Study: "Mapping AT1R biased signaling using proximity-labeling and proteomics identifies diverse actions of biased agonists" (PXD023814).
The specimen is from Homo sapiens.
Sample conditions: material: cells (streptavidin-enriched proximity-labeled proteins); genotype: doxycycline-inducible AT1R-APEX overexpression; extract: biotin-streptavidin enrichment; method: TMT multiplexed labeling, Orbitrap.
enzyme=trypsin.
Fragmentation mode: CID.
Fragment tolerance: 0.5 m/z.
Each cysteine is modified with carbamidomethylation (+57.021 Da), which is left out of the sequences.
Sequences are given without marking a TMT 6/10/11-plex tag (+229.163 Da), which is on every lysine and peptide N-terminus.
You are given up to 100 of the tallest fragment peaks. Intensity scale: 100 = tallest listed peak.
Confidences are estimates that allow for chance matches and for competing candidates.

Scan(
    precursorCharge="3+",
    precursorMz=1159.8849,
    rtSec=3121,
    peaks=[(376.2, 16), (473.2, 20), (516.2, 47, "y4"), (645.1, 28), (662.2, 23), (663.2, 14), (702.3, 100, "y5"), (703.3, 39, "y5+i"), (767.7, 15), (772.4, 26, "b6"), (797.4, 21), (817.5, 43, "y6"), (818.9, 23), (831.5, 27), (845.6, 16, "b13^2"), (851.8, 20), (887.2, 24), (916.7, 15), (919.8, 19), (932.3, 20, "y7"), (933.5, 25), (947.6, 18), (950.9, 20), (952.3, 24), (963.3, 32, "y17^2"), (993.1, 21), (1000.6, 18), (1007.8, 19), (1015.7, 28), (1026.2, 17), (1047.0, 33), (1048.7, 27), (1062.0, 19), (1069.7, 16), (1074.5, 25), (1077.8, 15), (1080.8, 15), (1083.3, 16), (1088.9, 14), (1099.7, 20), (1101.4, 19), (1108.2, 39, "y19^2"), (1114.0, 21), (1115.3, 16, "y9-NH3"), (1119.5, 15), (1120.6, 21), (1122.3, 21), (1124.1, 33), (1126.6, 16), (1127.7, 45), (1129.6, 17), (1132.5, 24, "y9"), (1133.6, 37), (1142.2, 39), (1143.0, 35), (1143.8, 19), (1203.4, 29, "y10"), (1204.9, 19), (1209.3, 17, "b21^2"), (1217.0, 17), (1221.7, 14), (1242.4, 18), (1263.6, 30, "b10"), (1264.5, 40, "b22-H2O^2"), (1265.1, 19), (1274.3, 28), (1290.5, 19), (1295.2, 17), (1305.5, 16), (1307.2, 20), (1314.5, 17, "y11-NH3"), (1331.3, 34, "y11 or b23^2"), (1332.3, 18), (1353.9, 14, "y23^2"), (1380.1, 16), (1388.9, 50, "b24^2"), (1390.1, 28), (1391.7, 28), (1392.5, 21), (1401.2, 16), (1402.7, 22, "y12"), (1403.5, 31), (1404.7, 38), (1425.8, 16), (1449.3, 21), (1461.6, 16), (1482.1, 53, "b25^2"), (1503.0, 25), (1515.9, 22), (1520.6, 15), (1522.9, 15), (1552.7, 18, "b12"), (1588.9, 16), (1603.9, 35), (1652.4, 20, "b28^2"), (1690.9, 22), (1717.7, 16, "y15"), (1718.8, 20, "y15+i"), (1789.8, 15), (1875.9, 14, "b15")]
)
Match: LSTAGLFQTDCEHADSLAQAAEDDWPPFR [0.99]
Modifications: only the fixed ones
Calculated monoisotopic mass: 3476.6146 Da
Precursor error: +5.3 ppm
Explained intensity: 33%
Backbone bonds with an ion: 15 of 28
Protein: Lethal(2) giant larvae protein homolog 1 (LLGL1, Q15334)
Location: 473-501
Taxon: Homo sapiens
Measured neutral mass: 3476.633 Da
Order not fixed by the main ion series: L1-L6, F7-D10, C11-E12, S16-L17, A18-Q19, P26-F28